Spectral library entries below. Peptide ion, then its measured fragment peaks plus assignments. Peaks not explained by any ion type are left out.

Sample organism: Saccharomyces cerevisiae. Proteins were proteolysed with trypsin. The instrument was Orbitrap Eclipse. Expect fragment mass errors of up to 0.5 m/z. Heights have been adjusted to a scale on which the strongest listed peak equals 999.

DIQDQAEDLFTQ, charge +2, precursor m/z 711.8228
• 248.06 | 148 = y2
• 357.13 | 86 = b3
• 395.17 | 229 = y3
• 472.14 | 86 = b4
• 508.17 | 98 = y4
• 600.24 | 453 = b5
• 623.17 | 873 = y5
• 702.77 | 999 = precursor-H2O 2+
• 752.24 | 283 = y6
• 800.23 | 492 = b7
• 801.22 | 221 = b7 iso1
• 823.26 | 622 = y7
• 824.27 | 224 = y7 iso1
• 915.23 | 172 = b8
• 933.31 | 76 = y8-H2O
• 951.31 | 71 = y8
• 1028.40 | 400 = b9
• 1029.32 | 173 = b9 iso1
• 1048.36 | 74 = y9-H2O
• 1066.33 | 161 = y9
• 1067.40 | 76 = y9 iso1
• 1147.43 | 196 = a10
• 1175.45 | 471 = b10
• 1276.45 | 251 = b11
• 1277.42 | 132 = b11 iso1
• 1289.48 | 70 = y11-H2O
Match probability: 0.99